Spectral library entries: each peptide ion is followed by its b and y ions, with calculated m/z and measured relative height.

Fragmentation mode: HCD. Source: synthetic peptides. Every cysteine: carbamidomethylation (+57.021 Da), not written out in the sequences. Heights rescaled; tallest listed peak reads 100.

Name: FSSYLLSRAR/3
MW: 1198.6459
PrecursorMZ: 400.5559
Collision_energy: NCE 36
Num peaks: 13
175.119 45 y1
235.108 11 b2
245.148 7 y4 2+
246.156 17 y2
301.690 14 y5 2+
358.232 34 y6 2+
402.257 2 y3
439.764 40 y7 2+
483.280 80 y8 2+
489.289 22 y4
526.796 100 y9 2+
602.373 29 y5
715.457 20 y6

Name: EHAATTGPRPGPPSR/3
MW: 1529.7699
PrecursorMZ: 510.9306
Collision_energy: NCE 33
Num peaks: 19
175.119 4 y1
228.632 1 y4 2+
267.109 17 b2
305.669 1 y6 2+
338.146 6 b3
359.204 1 y3
409.183 1 b4
432.246 1 y8 2+
456.257 1 y4
460.757 4 y9 2+
511.281 12 y10 2+
513.278 1 y5
538.268 1 b11 2+
561.804 18 y11 2+
597.323 42 y12 2+
610.331 7 y6
632.841 100 y13 2+
635.320 1 b13 2+
701.371 1 y14 2+

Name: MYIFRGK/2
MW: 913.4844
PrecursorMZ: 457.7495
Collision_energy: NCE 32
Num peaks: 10
147.113 4 y1
204.134 2 y2
295.111 19 b2
310.698 4 y5 2+
360.235 5 y3
392.229 7 y6 2+
408.195 1 b3
507.304 43 y4
620.388 100 y5
783.451 58 y6

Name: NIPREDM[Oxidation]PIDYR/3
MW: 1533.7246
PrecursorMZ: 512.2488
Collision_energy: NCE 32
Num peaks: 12
175.119 10 y1
228.134 11 b2
332.177 5 y5 2+
338.182 100 y2
453.209 12 y3
566.293 3 y4
605.780 1 y9 2+
654.306 100 y10 2+
663.346 22 y5
725.358 3 b6
810.381 5 y6
872.393 3 b7

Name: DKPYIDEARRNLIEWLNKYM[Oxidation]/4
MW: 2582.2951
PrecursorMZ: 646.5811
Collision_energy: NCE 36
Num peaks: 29
166.053 30 y1
244.129 14 b2
329.117 28 y2
341.182 1 b3
342.673 1 y5 2+
457.212 5 y3
504.245 1 b4
556.776 1 y8 2+
571.254 4 y4
574.975 6 y13 3+
613.318 1 y9 2+
617.329 1 b5
617.989 7 y14 3+
633.995 1 b15 3+
656.332 1 y15 3+
671.690 2 b16 3+
684.339 3 y5
694.026 5 y16 3+
736.386 9 b12 2+
748.381 9 y17 3+
748.390 9 y11 2+
780.732 100 y18 3+
857.450 1 b14 2+
870.418 2 y6
950.489 1 b15 2+
983.994 1 y15 2+
1007.031 24 b16 2+
1040.536 1 y16 2+
1122.068 1 y17 2+

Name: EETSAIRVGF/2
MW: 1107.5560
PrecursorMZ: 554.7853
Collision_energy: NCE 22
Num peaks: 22
166.086 23 y1
223.108 32 y2
259.092 46 b2
322.176 19 y3
331.703 1 y6 2+
360.140 10 b3
375.219 6 y7 2+
425.743 31 y8 2+
443.735 2 b8 2+
447.172 3 b4
478.277 100 y4
490.264 2 y9 2+
518.209 8 b5
591.361 100 y5
631.293 5 b6
662.398 67 y6
749.430 70 y7
787.394 9 b7
850.478 91 y8
886.463 8 b8
943.484 5 b9
979.521 1 y9

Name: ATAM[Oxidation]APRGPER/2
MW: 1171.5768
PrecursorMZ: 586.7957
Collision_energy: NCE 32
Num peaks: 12
173.092 11 b2
175.119 100 y1
356.198 10 y6 2+
391.717 18 y7 2+
458.236 30 y4
462.202 9 b5
465.235 6 y8 2+
500.753 7 y9 2+
551.277 9 y10 2+
711.390 9 y6
715.356 8 b7
998.472 40 b10

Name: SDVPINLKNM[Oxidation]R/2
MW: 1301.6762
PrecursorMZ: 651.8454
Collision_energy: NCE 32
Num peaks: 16
175.119 5 y1
203.066 21 b2
302.135 9 b3
322.154 1 y2
396.213 13 y6 2+
399.187 7 b4
436.197 10 y3
452.755 10 y7 2+
501.282 100 y8 2+
512.271 1 b5
550.816 19 y9 2+
564.292 14 y4
677.376 10 y5
791.419 29 y6
904.503 11 y7
1001.556 40 y8

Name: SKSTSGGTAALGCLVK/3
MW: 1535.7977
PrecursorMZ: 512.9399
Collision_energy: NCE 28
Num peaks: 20
147.113 18 y1
216.134 8 b2
246.181 8 y2
260.152 1 y4 2+
345.204 14 y6 2+
353.672 4 b8 2+
359.265 4 y3
380.723 3 y7 2+
389.190 6 b9 2+
404.214 2 b4
424.709 4 b10 2+
519.296 9 y4
576.317 100 y5
605.289 5 b7
689.401 52 y6
706.337 13 b8
760.439 41 y7
777.374 16 b9
831.476 9 y8
848.411 21 b10

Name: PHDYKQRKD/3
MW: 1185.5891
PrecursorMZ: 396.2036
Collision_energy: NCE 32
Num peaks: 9
235.119 81 b2
337.701 33 y5 2+
350.146 26 b3
419.233 32 y6 2+
545.275 56 y8 2+
546.299 100 y4
674.394 47 y5
837.458 57 y6
952.485 48 y7

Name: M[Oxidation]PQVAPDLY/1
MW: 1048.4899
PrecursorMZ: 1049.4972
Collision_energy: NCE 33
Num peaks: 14
182.081 3 y1
245.095 45 b2
295.165 13 y2
373.154 100 b3
410.192 2 y3
472.222 80 b4
507.245 54 y4
543.260 56 b5
578.282 19 y5
677.350 2 y6
755.339 2 b7
805.409 1 y7
868.423 2 b8
902.462 2 y8

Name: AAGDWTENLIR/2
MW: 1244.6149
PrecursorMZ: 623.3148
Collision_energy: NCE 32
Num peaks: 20
143.081 46 b2
175.119 25 y1
200.103 15 b3
288.203 14 y2
315.130 23 b4
401.287 8 y3
466.253 6 y7 2+
501.209 7 b5
515.330 27 y4
552.278 1 y9 2+
587.796 1 y10 2+
602.257 2 b6
644.373 44 y5
731.299 1 b7
745.420 100 y6
931.500 60 y7
958.427 1 b9
1046.526 16 y8
1103.548 56 y9
1174.585 3 y10

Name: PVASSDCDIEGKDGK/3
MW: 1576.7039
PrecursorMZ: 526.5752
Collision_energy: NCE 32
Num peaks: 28
147.113 20 y1
197.128 53 b2
204.134 62 y2
252.642 3 y5 2+
268.166 21 b3
317.164 5 y6 2+
319.161 17 y3
355.198 7 b4
373.706 8 y7 2+
442.230 5 b5
447.256 4 y4
504.278 49 y5
511.235 23 y9 2+
557.257 25 b6
568.748 10 y10 2+
612.264 25 y11 2+
633.320 68 y6
655.780 46 y12 2+
687.796 14 b13 2+
691.299 100 y13 2+
717.287 6 b7
740.833 28 y14 2+
746.404 19 y7
832.314 43 b8
861.431 15 y8
1021.462 8 y9
1136.489 4 y10
1223.521 3 y11

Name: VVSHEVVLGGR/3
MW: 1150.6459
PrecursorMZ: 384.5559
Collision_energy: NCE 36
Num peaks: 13
175.119 74 y1
199.144 11 b2
232.140 9 y2
276.642 5 b5 2+
289.162 94 y3
402.246 100 y4
423.235 13 b4
433.746 9 y8 2+
501.314 49 y5
552.278 49 b5
600.383 62 y6
651.346 19 b6
729.425 76 y7